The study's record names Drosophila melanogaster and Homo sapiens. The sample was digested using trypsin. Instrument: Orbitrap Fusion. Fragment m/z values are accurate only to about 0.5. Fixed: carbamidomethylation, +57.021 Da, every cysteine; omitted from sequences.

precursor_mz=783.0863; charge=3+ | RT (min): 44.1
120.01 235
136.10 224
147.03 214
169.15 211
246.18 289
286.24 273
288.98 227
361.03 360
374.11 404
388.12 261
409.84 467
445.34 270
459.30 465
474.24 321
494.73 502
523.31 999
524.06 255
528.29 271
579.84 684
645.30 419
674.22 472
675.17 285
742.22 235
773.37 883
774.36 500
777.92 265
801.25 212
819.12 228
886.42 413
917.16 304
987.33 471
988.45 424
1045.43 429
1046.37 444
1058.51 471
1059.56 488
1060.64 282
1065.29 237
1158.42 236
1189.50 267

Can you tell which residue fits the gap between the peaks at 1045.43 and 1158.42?
Here the gap is 112.99, a match for leucine or isoleucine (L/I) with its residue mass of 113.08.

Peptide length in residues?
22 residues in total.

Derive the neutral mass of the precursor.
Using (m/z − 1.00728) × 3, the mass is 2346.237 Da.

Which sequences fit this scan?
* QLM[Oxidation]NPM[Oxidation]AVAGLMATLVSLLDVK (near certain)

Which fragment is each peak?
y1 (147.03), y2 (246.18), y3 or a3 (361.03), y4 (474.24), b9++ or y9++ (494.73), b11++ (579.84), b12++ (645.30), y6 (674.22), y7 (773.37), y7 iso1 (774.36), b7-NH3 or y16++ (801.25), y8 (886.42), b8 (917.16), y9 (987.33), b10 (1045.43), y10 (1058.51), b11 (1158.42), y11 (1189.50)